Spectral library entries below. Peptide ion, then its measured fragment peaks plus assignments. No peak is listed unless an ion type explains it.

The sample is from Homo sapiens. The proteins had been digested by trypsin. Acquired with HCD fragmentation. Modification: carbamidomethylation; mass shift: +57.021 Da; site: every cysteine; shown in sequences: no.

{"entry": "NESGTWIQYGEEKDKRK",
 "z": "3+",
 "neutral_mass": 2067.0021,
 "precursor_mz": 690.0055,
 "peakList": [[102.055,16,"imm(E)"],[136.075,2,"imm(Y)"],[159.091,18,"imm(W)"],[216.097,58,"a2"],[226.081,30,"b2-H2O"],[227.065,7,"b2-NH3"],[242.149,4,"int. IQ"],[244.092,59,"b2"],[288.133,2,"int. TW"],[303.212,8,"y2"],[313.113,5,"b3-H2O"],[314.099,5,"b3-NH3"],[327.144,6,"int. GTW-H2O"],[331.123,8,"b3"],[345.155,2,"int. GTW"],[370.134,2,"b4-H2O"],[431.307,37,"y3"],[432.184,7,"int. SGTW"],[472.169,2,"b5-NH3"],[489.196,2,"b5"],[495.274,2,"y8(2+)"],[546.336,4,"y4"],[568.283,2,"y9-NH3(2+)"],[576.800,8,"y9(2+)"],[631.830,6,"y10-H2O(2+)"],[632.318,12,"y10-NH3(2+)"],[640.833,14,"y10(2+)"],[674.430,4,"y5"],[684.328,2,"precursor-NH3(3+)"],[684.668,5,"precursor-NH3(3+) M+1"],[697.371,25,"y11(2+)"],[781.899,2,"y12-NH3(2+)"],[790.410,26,"y12(2+)"],[803.468,4,"y6"],[840.933,9,"y13(2+)"],[860.435,5,"y14-H2O(2+)"],[860.942,6,"y14-NH3(2+)"],[869.445,31,"y14(2+)"],[869.945,38,"y14(2+) M+1"],[903.957,9,"y15-H2O(2+)"],[904.456,19,"y15-NH3(2+)"],[912.962,100,"y15(2+)"],[968.484,7,"y16-H2O(2+)"],[977.487,6,"y16(2+)"],[989.534,17,"y8"],[1152.591,19,"y9"],[1262.644,2,"y10-H2O"],[1263.636,4,"y10-NH3"],[1280.654,15,"y10"],[1393.727,4,"y11"]]}
Estimated confidence: near certain

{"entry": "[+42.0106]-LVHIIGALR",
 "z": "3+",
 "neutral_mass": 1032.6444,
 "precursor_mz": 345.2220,
 "peakList": [[101.071,3,"int. GA-CO"],[110.072,100,"imm(H)"],[112.087,2,"imm(R-NH3)"],[128.107,50,"a1"],[129.066,2,"int. GA"],[157.134,3,"int. AL-CO"],[158.092,9,"y1-NH3"],[171.113,3,"int. IG"],[175.119,36,"y1"],[185.128,2,"int. AL"],[196.619,3,"b3(2+)"],[209.140,6,"int. VH-CO"],[223.155,11,"int. HI-CO"],[227.175,8,"a2"],[237.135,24,"int. VH"],[237.160,22,"b2-H2O"],[242.150,8,"int. IGA"],[251.150,7,"int. HI"],[255.170,5,"b2"],[271.176,12,"y2-NH3"],[288.203,8,"y2"],[342.214,2,"y3-NH3"],[350.218,8,"int. VHI"],[355.233,2,"int. IIGA"],[359.240,7,"y3"],[364.235,1,"a3"],[374.219,6,"b3-H2O"],[390.248,5,"y7(2+)"],[392.229,53,"b3"],[398.251,1,"y4-H2O"],[399.235,7,"y4-NH3"],[416.262,90,"y4"],[477.318,3,"a4"],[505.313,6,"b4"],[529.346,37,"y5"],[642.430,19,"y6"]]}
Estimated confidence: near certain

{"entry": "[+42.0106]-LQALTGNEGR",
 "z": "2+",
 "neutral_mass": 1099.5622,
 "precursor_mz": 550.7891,
 "peakList": [[101.071,5,"imm(Q)"],[102.056,3,"imm(E)"],[128.107,36,"a1"],[158.092,3,"y1-NH3"],[175.119,9,"y1"],[232.141,7,"y2"],[256.166,4,"a2"],[266.150,9,"b2-H2O"],[284.161,19,"b2"],[337.187,3,"b3-H2O"],[355.198,10,"b3"],[409.215,2,"y8(2+)"],[464.237,3,"y9-H2O(2+)"],[532.249,13,"y5"],[616.269,2,"y6-NH3"],[633.296,25,"y6"],[746.379,18,"y7"],[799.409,2,"y8-H2O"],[800.398,4,"y8-NH3"],[817.419,100,"y8"],[928.449,7,"y9-NH3"],[945.477,5,"y9"]]}
Estimated confidence: near certain

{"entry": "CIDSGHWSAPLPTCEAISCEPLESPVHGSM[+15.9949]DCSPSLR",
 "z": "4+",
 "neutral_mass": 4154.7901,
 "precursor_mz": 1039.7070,
 "peakList": [[340.186,4,"int. EPL"],[361.117,11,"int. CEA"],[389.148,6,"b3"],[488.182,26,"int. PTCE"],[556.238,12,"b10(2+)"],[559.222,24,"int. PTCEA"],[642.263,4,"a6"],[670.264,11,"b6"],[672.295,12,"y12-H2O(2+)"],[698.320,5,"int. PLPTCE"],[719.352,14,"y6"],[729.825,5,"y13(2+)"],[773.342,15,"y14(2+)"],[856.354,16,"b7"],[891.878,13,"b16(2+)"],[910.930,14,"y17-CH4SO(2+)"],[911.433,19,"y17-CH4SO(2+) M+1"],[942.930,55,"y17(2+)"],[978.088,10,"y26(3+)"],[978.428,29,"y26(3+) M+1"],[996.396,14,"b9-H2O"],[1007.453,13,"y18(2+)"],[1014.408,46,"b9"],[1087.472,21,"y19(2+)"],[1098.993,13,"y20-CH4SO(2+)"],[1099.495,22,"y20-CH4SO(2+) M+1"],[1122.486,10,"y20-NH3(2+)"],[1125.469,14,"y10"],[1130.987,63,"y20(2+)"],[1155.523,4,"y21-CH4SO(2+)"],[1187.521,21,"y21(2+)"],[1188.025,42,"y21(2+) M+1"],[1196.559,6,"a11"],[1223.046,12,"y22(2+)"],[1223.552,21,"y22(2+) M+1"],[1224.551,100,"b11"],[1227.540,5,"y33(3+)"],[1262.531,12,"y11"],[1422.651,6,"b13"],[1458.642,13,"y13"],[1481.690,12,"y14-CH4SO"],[1545.688,5,"y14"]]}
Estimated confidence: near certain